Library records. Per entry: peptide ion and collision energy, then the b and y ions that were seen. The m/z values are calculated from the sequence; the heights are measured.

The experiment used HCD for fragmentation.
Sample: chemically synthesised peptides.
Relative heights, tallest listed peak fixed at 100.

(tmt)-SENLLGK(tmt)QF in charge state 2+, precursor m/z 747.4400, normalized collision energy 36
166.086|5 (y1)
317.202|26 (b1)
446.245|44 (b2)
560.288|83 (b3)
600.871|56 (b7 2+)
651.403|42 (y3)
664.901|51 (b8 2+)
673.372|97 (b4)
708.424|100 (y4)
786.456|74 (b5)
821.508|61 (y5)
843.477|40 (b6)
934.592|19 (y6)
1048.635|30 (y7)
1177.678|17 (y8)

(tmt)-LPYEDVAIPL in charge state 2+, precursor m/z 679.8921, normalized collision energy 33
229.155|100 (y2)
342.239|2 (y3)
343.254|8 (b1)
603.370|3 (b3)
732.413|3 (b4)
847.440|28 (b5)
946.508|10 (b6)
1017.545|45 (b7)
1130.630|24 (b8)

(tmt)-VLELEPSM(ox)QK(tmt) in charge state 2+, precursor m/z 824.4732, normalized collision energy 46
329.239|89 (b1)
376.276|24 (y1)
442.323|47 (b2)
504.334|12 (y2)
571.365|100 (b3)
684.449|24 (b4)
813.492|18 (b5)
997.577|1 (b7)

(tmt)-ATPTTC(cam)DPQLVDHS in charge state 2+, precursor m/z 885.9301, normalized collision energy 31
243.109|34 (y2)
301.207|14 (b1)
358.136|36 (y3)
402.255|33 (b2)
457.204|14 (y4)
570.288|9 (y5)
600.355|6 (b4)
698.347|1 (y6)
701.403|9 (b5)
795.400|57 (y7)
833.409|16 (b13 2+)
861.434|8 (b6)
910.427|1 (y8)
976.461|100 (b7)
1073.513|1 (b8)
1171.505|1 (y10)
1201.572|11 (b9)
1314.656|9 (b10)
1369.605|5 (y12)
1413.724|8 (b11)
1470.653|1 (y13)
1528.751|8 (b12)